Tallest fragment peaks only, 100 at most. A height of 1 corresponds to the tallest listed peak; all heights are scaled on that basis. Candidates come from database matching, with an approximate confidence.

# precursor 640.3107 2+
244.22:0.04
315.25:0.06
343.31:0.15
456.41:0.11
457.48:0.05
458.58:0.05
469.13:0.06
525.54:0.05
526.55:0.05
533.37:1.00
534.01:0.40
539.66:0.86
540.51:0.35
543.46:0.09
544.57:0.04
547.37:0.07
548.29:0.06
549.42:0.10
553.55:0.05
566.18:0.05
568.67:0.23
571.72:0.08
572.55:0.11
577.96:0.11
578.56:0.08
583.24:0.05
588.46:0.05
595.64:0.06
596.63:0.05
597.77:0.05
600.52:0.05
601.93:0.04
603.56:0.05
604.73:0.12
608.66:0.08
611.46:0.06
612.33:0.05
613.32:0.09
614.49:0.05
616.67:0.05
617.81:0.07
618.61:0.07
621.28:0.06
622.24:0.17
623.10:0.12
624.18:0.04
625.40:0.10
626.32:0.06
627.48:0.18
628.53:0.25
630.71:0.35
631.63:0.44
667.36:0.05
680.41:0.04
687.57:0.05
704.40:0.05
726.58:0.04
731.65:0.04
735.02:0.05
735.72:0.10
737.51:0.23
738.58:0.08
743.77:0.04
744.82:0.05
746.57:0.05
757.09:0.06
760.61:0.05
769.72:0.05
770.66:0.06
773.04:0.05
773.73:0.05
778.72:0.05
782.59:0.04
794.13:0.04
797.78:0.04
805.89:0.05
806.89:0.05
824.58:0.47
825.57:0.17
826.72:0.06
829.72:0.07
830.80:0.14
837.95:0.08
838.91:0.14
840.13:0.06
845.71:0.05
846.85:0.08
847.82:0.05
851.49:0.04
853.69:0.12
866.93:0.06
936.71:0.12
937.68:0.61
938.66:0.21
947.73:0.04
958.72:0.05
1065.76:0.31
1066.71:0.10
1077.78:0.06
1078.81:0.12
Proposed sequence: DAGVISGM[+15.9949]NIMR [tentative, 55%]; alternatively DAGVISGMNIM[+15.9949]R [tentative, 40%]
Same sequence; the site is what is uncertain.
Marked peaks (best match):
m/z 244.22: b3+
m/z 315.25: a4+
m/z 343.31: b4+
m/z 456.41: b5+
m/z 457.48: b5+ 13C
m/z 533.37: y4+
m/z 543.46: b6+
m/z 544.57: b6+ 13C
m/z 600.52: b7+
m/z 631.63: precursor-H2O++
m/z 680.41: y5+
m/z 737.51: y6+
m/z 738.58: y6+ 13C
m/z 824.58: y7+
m/z 825.57: y7+ 13C
m/z 937.68: y8+
m/z 938.66: y8+ 13C

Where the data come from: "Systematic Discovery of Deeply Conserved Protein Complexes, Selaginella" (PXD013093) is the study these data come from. The biological material was derived from Selaginella moellendorffii. Experimental condition: run type: fraction series; material: green tissue; extract: native protein extract, size exclusion chromatography; fraction: SEC fraction 23. Digestion enzyme: trypsin. Mass spectrometer: Orbitrap Fusion Lumos. Low-resolution MS/MS; allow 0.5 m/z on fragment masses.